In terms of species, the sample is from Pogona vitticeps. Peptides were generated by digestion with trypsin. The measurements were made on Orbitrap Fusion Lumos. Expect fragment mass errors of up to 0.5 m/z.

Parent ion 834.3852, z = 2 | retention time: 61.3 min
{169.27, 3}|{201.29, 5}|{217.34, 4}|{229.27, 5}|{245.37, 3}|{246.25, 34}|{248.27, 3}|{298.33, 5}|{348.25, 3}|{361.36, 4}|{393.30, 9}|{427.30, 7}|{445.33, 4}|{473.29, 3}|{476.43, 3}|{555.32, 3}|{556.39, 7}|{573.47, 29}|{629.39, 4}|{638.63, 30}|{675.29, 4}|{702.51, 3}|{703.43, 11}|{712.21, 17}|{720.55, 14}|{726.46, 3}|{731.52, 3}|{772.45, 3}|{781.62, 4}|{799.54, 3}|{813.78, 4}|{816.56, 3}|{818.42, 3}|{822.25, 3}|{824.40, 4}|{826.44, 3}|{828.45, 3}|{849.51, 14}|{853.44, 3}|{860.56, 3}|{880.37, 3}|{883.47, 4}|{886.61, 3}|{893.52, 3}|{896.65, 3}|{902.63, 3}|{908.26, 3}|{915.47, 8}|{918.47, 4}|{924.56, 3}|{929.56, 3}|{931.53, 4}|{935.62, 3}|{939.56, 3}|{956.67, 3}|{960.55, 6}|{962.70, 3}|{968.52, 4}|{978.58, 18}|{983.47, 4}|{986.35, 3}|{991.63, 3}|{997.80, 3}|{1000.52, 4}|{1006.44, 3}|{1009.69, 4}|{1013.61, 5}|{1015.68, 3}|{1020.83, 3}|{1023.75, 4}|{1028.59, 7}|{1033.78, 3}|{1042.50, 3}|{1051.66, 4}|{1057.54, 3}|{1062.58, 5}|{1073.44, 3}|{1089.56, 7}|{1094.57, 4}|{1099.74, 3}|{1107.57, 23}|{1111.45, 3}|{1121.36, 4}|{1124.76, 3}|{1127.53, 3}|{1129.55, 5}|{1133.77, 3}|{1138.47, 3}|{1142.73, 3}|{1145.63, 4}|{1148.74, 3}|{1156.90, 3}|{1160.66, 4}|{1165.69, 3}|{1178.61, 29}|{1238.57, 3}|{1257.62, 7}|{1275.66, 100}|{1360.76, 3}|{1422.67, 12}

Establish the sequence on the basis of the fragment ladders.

The precursor at m/z 834.3852 with charge 2+ has a neutral mass of 1666.756 Da.

y series, read from the C-terminus, beginning at water plus a proton (19.018):
y2 248.27: +229.25 = tentatively D + N, or K/Q + T, order unknown
y3 361.36: +113.09 = L/I
y4 476.43: +115.07 = D
y5 573.47: +97.04 = P
y6 720.55: +147.08 = F
y7 849.51: +128.96 = E
y8 978.58: +129.07 = E
y9 1107.57: +128.99 = E
y10 1178.61: +71.04 = A
y11 1275.66: +97.05 = P
y12 1422.67: +147.01 = F
Last y ion to whole peptide (MH+): 245.09 = tentatively M + N, order unknown

With a proton (1.007) as the starting point, the b ladder from the N-terminus reads:
b2 246.25: +245.24 = tentatively M + N, order unknown
b3 393.30: +147.05 = F

That gives <245.24>FPAEEEFPDL<229.25>; these steps do not settle the rest. Any L could be I.

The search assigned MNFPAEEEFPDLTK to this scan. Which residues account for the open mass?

- MN: calculated 245.083, observed 245.24
- TK: calculated 229.143, observed 229.25
Calculated mass 1666.755 Da; observed 1666.756 Da.

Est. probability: 99%
What each peak is: 246.25 -> b2; 248.27 -> y2; 361.36 -> y3; 393.30 -> b3; 473.29 -> b4-NH3; 476.43 -> y4; 556.39 -> y5-NH3; 573.47 -> y5; 638.63 -> y11^2; 702.51 -> y6-H2O; 703.43 -> y6-NH3; 712.21 -> y12^2; 720.55 -> y6; 849.51 -> y7; 931.53 -> b8-NH3; 960.55 -> y8-H2O; 978.58 -> y8; 1089.56 -> y9-H2O; 1107.57 -> y9; 1160.66 -> y10-H2O; 1178.61 -> y10; 1257.62 -> y11-H2O; 1275.66 -> y11; 1422.67 -> y12